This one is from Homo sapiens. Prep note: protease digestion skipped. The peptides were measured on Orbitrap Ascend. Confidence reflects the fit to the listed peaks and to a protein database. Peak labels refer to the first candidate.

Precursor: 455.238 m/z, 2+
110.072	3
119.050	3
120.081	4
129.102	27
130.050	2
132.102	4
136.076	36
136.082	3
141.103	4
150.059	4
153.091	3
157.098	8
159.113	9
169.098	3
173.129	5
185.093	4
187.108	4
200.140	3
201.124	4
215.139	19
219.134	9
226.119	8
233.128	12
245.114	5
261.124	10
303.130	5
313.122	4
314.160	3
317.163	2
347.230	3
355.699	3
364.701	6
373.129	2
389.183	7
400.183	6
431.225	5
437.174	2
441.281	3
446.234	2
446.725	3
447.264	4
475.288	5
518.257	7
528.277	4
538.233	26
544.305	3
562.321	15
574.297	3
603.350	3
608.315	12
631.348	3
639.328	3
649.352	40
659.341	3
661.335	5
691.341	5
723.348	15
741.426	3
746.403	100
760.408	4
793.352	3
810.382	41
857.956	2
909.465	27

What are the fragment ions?
132.102 → y1+
219.134 → y2+
347.230 → y3+
475.288 → y5+
562.321 → y6+
649.352 → y7+
746.403 → y8+
261.124 → b2+
691.341 → b7+
201.124 → y2-H2O+
544.305 → y6-H2O+
631.348 → y7-H2O+
364.701 → y8-H2O++
233.128 → a2+
446.234 → prec-H2O++
446.725 → prec-NH3++
909.465 → prec+
157.098 → internal PS-CO
185.093 → internal PS
200.140 → internal AK
303.130 → internal SSGA
400.183 → internal PSSGA
528.277 → internal PSSGAK
136.076 → immonium Y

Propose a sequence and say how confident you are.
1. YPSSGAKSL (prob. 99%)

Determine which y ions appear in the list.
y1, y2, y3, y5, y6, y7 and y8.